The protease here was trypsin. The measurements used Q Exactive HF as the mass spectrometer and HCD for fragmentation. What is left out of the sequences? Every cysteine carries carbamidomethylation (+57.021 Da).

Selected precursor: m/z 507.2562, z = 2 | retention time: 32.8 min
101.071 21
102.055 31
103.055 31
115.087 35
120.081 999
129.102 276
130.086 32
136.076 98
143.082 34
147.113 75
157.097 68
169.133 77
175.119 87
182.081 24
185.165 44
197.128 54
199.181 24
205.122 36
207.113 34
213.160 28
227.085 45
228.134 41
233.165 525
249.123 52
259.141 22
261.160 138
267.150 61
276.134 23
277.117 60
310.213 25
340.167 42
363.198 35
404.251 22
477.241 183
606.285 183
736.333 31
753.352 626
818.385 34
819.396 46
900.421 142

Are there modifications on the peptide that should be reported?
None to report.

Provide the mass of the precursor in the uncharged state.
1012.498 Da, i.e. (m/z − 1.00728) × 2.

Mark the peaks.
y(1) at 175.119 | y(3) at 363.198 | y(4) at 477.241 | y(5) at 606.285 | y(6) at 753.352 | y(7) at 900.421 | b(2) at 261.160 | y(2)-NH3 at 259.141 | y(6)-NH3 at 736.333 | a(2) at 233.165 | int. FE-CO at 249.123 | int. FE at 277.117 | imm E at 102.055 | imm F at 120.081

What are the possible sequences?
LFFENSTR, near certain, 99%

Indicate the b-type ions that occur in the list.
b2.